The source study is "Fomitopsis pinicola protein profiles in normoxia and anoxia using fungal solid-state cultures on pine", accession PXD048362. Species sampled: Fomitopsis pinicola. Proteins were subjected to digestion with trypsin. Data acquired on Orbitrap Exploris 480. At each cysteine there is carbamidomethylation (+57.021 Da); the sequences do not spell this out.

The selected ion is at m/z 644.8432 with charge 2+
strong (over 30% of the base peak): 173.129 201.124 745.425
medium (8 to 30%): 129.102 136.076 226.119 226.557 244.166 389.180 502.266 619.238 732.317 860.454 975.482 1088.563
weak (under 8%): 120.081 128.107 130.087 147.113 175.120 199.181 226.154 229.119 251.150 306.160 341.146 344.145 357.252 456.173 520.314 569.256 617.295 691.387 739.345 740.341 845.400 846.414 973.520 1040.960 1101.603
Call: SIIDDPQYLPK 0.99
Elemental formula: C59H93N13O19
Precursor mass error: +0.6 ppm
Backbone bonds with an ion: 8 of 10
Observed mass: 1287.672 Da
Matched peaks: 129.102 y1-H2O, 130.087 y1-NH3, 136.076 imm Y, 147.113 y1, 173.129 a2, 201.124 b2, 226.119 int. PQ, 226.154 y2-H2O, 229.119 int. ID, 244.166 y2, 341.146 int. DPQ, 344.145 int. IDD, 357.252 y3, 389.180 int. PQY, 456.173 int. DDPQ, 502.266 int. PQYL, 520.314 y4, 745.425 y6, 860.454 y7, 975.482 y8, 1088.563 y9